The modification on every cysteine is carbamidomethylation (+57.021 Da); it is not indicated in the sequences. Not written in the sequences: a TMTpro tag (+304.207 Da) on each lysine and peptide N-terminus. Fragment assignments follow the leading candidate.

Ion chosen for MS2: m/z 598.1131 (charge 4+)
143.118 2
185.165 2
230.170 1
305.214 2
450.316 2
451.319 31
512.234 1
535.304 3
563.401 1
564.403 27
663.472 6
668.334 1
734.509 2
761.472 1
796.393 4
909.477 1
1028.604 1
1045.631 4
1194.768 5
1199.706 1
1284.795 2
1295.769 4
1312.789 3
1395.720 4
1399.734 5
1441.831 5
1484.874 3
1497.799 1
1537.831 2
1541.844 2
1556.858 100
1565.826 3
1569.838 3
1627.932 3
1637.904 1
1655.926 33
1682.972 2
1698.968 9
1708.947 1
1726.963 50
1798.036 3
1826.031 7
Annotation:
| m/z | ion |
|---|---|
| 451.319 | y(1) |
| 564.403 | y(2) |
| 663.472 | y(3) |
| 734.509 | y(4) |
| 535.304 | b(2) |
| 761.472 | b(4) |
| 1045.631 | b(6) |
| 1199.706 | b(8) |
| 1312.789 | b(9) |
| 1441.831 | b(10) |
| 1556.858 | b(11) |
| 1655.926 | b(12) |
| 1726.963 | b(13) |
| 1826.031 | b(14) |
| 1028.604 | b(6)-17 |
| 1295.769 | b(9)-17 |
| 1637.904 | b(12)-18 |
| 1708.947 | b(13)-18 |
| 1284.795 | a(9) |
| 1627.932 | a(12) |
| 1698.968 | a(13) |
| 1798.036 | a(14) |
| 512.234 | int(PGIED) |
| 305.214 | tag ion |
Best hit: TELLQRPGIEDVAVLK (99%)
Mass error: -0.2 ppm | Matched intensity: 87% | Bond coverage: 11 of 15 | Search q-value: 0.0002 | Neutral mass: 2388.423 Da

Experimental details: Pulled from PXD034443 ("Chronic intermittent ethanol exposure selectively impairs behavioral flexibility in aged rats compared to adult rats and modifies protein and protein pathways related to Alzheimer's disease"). Sample origin: Rattus norvegicus. Sample conditions: material: hippocampus; time: aged (70 weeks old at start); tmt mix: ethanol gavage and water gavage rats; fraction: 17. Protein digestion was performed with trypsin. Instrument: Q Exactive HF.